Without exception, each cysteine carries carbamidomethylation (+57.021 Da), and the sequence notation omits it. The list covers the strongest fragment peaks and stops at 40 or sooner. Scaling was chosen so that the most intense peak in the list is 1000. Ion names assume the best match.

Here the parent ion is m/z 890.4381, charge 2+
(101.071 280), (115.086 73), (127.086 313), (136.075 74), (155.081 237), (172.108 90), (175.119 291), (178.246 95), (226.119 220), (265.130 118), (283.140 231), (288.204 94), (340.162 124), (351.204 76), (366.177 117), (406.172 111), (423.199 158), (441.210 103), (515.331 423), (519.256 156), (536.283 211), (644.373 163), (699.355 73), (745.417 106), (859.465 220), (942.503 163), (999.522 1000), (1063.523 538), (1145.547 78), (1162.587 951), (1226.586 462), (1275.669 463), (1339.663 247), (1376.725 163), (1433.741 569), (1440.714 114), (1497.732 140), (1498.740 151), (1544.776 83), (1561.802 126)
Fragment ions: y1 at 175.119 | y2 at 288.204 | y5 at 515.331 | y6 at 644.373 | y7 at 745.417 | y8 at 859.465 | y10 at 1063.523 | y11 at 1226.586 | y12 at 1339.663 | y13 at 1440.714 | y14 at 1497.732 | b2 at 155.081 | b3 at 283.140 | b4 at 340.162 | b5 at 441.210 | y9-CH4SO at 942.503 | y10-CH4SO at 999.522 | y11-CH4SO at 1162.587 | y12-CH4SO at 1275.669 | y13-CH4SO at 1376.725 | y14-CH4SO at 1433.741 | y15-CH4SO at 1561.802 | b3-H2O at 265.130 | b5-H2O at 423.199 | b6-H2O at 536.283 | a2 at 127.086 | internal PQ at 226.119 | Q immonium at 101.071 | Y immonium at 136.075 | y14 M+1 at 1498.740
Hits: {"GPQGTLYGM(ox)NTEGGLIR": "firm, 99%"}
Modified residues: oxidation on M9; Error: -0.3 ppm; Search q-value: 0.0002; Observed mass: 1778.862 Da; Specificity: one end was not made by the enzyme

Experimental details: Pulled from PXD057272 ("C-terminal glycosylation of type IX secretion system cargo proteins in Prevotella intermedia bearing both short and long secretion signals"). Sample species: Prevotella intermedia ATCC 25611 = DSM 20706. Sample conditions: strain: ATCC 25611; medium: brain-heart infusion and tryptic soy broth with hemin, vitamin K and cysteine; time: 24 h growth. The proteins underwent trypsin digestion. The mass spectrometer was Orbitrap Fusion Lumos.